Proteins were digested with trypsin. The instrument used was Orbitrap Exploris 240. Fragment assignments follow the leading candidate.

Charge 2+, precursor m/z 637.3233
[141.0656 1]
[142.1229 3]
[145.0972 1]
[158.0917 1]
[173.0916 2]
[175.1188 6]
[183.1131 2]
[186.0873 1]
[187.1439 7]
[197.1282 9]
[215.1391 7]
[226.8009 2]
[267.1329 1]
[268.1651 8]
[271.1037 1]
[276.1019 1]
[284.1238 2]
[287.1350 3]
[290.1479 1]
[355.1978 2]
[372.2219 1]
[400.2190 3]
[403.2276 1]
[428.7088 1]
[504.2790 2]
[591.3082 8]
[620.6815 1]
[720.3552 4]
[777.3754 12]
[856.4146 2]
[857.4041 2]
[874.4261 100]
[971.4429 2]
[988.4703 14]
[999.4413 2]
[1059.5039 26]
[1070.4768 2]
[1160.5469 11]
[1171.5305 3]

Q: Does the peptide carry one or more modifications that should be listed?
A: Modifications to report: none.

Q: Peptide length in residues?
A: The peptide is 12 residues long.

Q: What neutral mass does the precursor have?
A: Taking the proton mass 1.00728 off the m/z and then multiplying by 2 gives 1272.632 Da.

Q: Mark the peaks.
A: 175.1188 is y1, 290.1479 is y2, 403.2276 is y3, 504.2790 is y4, 591.3082 is y5, 720.3552 is y6, 777.3754 is y7, 874.4261 is y8, 988.4703 is y9, 1059.5039 is y10, 1160.5469 is y11, 215.1391 is b2, 400.2190 is b4, 158.0917 is y1-NH3, 856.4146 is y8-H2O, 857.4041 is y8-NH3, 428.7088 is y8-H2O^2+, 971.4429 is y9-NH3, 197.1282 is b2-H2O, 268.1651 is b3-H2O, 187.1439 is a2, 372.2219 is a4, 145.0972 is TA-CO internal, 173.0916 is TA internal, 186.0873 is AN internal, 284.1238 is PGE internal, 287.1350 is TAN internal

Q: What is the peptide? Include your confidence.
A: ITANPGESTLDR (confidence 99%)

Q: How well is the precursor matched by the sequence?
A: m/z (calc) = 637.3228; error = +0.8 ppm.

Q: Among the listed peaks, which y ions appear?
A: y1, y2, y3, y4, y5, y6, y7, y8, y9, y10 and y11.

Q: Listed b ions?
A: b2 and b4.

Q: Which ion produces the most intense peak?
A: The m/z 874.4261 peak is y8, meaning the last 8 residues (PGESTLDR), charge 1+.